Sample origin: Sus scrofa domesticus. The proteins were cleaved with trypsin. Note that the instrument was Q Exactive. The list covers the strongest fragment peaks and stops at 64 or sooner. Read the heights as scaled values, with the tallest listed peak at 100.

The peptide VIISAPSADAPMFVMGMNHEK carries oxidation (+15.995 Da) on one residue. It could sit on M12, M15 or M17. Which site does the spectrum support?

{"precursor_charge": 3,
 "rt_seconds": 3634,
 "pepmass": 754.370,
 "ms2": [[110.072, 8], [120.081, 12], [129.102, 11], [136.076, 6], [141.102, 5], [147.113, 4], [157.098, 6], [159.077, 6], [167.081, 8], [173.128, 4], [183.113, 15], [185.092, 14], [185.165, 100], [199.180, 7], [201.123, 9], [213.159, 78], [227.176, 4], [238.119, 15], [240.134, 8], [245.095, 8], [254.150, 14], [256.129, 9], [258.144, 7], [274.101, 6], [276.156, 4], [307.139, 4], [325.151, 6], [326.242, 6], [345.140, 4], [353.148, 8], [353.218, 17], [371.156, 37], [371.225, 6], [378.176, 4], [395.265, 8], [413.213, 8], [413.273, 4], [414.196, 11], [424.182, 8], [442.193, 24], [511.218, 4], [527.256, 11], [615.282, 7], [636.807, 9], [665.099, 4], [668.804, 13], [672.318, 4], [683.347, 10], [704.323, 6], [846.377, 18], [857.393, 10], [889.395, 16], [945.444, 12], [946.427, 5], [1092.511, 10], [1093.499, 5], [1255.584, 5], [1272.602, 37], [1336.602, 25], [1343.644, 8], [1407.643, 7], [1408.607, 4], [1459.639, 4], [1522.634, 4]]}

The peptide is VIISAPSADAPM(+15.99)FVMGMNHEK; the site is M12. M12, not M15, is consistent with y8 at 945.444 and y9 at 1092.511. The evidence from y8 at 945.444 and y9 at 1092.511 fits M12 and not M17.

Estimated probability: 90%
Matched peaks: 185.17 a2 | 213.16 b2 | 371.16 internal-PSAD | 1336.60 y11 | 442.19 internal-PSADA | 889.40 y16^2 | 183.11 internal-IS-H2O | 238.12 internal-SAP-H2O | 185.09 internal-PS | 668.80 y11^2 | 120.08 imm(F) | 945.44 y8 | 129.10 y1-H2O | 527.26 y4 | 1092.51 y9 | 857.39 y16-CH4SO^2 | 201.12 internal-IS | 256.13 internal-SAP | 167.08 internal-PS-H2O | 395.27 b4-H2O | 245.10 internal-PM(+15.99) | 110.07 imm(H) | 413.21 y3 | 258.14 y2-H2O | 199.18 internal-II-CO | 1407.64 y12 | 326.24 b3 | 159.08 internal-SA | 704.32 y12^2 | 157.10 internal-PS-CO | 276.16 y2 | 173.13 internal-IS-CO | 227.18 internal-II | 413.27 b4 | 345.14 internal-SADA | 672.32 y12-CH4SO^2 | 147.11 y1 | 1522.63 y13